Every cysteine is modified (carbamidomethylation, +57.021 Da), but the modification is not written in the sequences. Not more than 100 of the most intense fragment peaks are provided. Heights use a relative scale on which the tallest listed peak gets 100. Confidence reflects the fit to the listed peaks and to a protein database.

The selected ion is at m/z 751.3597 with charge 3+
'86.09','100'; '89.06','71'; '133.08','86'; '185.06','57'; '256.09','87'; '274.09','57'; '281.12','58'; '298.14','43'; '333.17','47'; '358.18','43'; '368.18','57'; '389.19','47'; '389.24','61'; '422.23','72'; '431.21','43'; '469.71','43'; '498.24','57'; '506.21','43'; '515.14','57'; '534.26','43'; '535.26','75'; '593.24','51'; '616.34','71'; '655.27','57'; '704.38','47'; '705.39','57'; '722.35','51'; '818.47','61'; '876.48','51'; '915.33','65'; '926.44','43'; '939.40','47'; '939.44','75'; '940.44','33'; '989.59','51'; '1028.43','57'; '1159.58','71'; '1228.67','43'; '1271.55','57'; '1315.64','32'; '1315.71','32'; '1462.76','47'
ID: NGMTNEEM[Oxidation]QVLLLM[Oxidation]INNKK
ID confidence: long shot, 30%
Competing matches: NGM[Oxidation]TNEEMQVLLLM[Oxidation]INNKK, long shot, 30%
Peak annotations, assuming the first: 86.09 = imm. L/I; 389.24 = y3+; 616.34 = y5+; 876.48 = y7+; 989.59 = y8+

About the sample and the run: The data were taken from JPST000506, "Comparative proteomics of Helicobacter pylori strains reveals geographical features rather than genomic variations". Conditions of this sample: organism: Helicobacter pylori. The sample was digested using trypsin. Expect fragment mass errors of up to 0.5 m/z.